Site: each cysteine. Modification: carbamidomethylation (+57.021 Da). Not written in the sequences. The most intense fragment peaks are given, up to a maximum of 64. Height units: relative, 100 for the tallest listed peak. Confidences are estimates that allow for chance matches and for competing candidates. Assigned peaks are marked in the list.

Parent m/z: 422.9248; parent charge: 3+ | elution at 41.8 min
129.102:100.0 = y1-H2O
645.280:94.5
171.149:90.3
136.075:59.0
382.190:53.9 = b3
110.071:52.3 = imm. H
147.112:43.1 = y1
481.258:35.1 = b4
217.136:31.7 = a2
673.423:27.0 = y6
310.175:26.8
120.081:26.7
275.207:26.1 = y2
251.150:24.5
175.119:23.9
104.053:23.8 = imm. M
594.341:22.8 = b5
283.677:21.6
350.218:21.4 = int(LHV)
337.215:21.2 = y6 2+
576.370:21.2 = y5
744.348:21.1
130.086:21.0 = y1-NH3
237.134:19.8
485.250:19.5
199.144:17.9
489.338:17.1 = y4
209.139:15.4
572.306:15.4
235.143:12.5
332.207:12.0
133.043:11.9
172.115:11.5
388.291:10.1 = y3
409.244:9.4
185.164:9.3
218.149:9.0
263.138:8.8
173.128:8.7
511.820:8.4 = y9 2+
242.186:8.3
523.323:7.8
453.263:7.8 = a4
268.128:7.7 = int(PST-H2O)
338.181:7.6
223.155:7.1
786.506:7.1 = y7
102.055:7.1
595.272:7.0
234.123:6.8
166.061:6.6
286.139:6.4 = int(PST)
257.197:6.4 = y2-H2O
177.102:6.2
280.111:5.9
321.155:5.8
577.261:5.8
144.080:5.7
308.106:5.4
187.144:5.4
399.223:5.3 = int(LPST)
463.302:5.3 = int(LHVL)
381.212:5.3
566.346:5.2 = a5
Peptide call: MLHVLPSTIKK
Confidence: confident
Competing matches: -
Mods: none
Calculated monoisotopic mass: 1265.7530 Da
Error: -0.3 ppm
Share of listed intensity explained: 47%
Bond coverage: 9 of 10
Organism: Homo sapiens
Precursor neutral mass: 1265.753 Da
Stretches of unproven order: M1-L2

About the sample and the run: Species sampled: Homo sapiens. Sample conditions: method: strong cation exchange fractionation; extract: strong cation exchange peptide fraction; fraction: SCX fraction X. Proteins were cut into peptides with trypsin. Fragmentation was carried out by HCD.